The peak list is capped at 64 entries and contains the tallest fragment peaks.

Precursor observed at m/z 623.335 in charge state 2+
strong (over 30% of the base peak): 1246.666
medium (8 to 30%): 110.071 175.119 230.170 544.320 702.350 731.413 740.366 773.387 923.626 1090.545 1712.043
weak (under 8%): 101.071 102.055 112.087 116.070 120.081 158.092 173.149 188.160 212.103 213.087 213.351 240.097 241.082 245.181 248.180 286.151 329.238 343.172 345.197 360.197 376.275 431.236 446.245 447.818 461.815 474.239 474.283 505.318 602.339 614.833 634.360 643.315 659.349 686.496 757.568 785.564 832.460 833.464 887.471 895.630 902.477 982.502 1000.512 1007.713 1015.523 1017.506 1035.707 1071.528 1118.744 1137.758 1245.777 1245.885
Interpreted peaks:
y1 +R: 175.119
y4 +GGA: 360.197
y6 +AI: 544.320
y7 +D: 659.349
b1 +[+229.1629]-D: 345.197
b2 +E: 474.239
b4 +ID: 702.350
b5 +A: 773.387
b8 +IGG: 1000.512
y1-NH3: 158.092
y3-NH3: 286.151
y4-NH3: 343.172
b8-H2O: 982.502
a2: 446.245
Imm-E: 102.055
Imm-R-NH3: 112.087
cleaved tag: 230.170
Peptide call: [+229.1629]-DEIDAIGGAR, 99%
Elemental formula: C49[13C]4H89N14[15N]O19; Calculated mass: 1244.6564 Da; Share of listed intensity explained: 25%; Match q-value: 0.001; Source protein: 26S proteasome regulatory subunit 7 (PSMC2, P35998); Precursor neutral mass: 1244.655 Da; Specificity: one end was not made by the enzyme; Residues the ladder does not order: none

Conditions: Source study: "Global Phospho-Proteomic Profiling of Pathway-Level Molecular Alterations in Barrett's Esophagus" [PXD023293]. The material is from Homo sapiens. Recorded for this sample: material: esophageal biopsy; multiplexed: Barrett's esophagus, paired adjacent normal and non-Barrett's control biopsies. The proteins were cleaved with trypsin. Instrument | Q Exactive HF-X. Charge deconvolution was applied to those fragments whose charge was readable.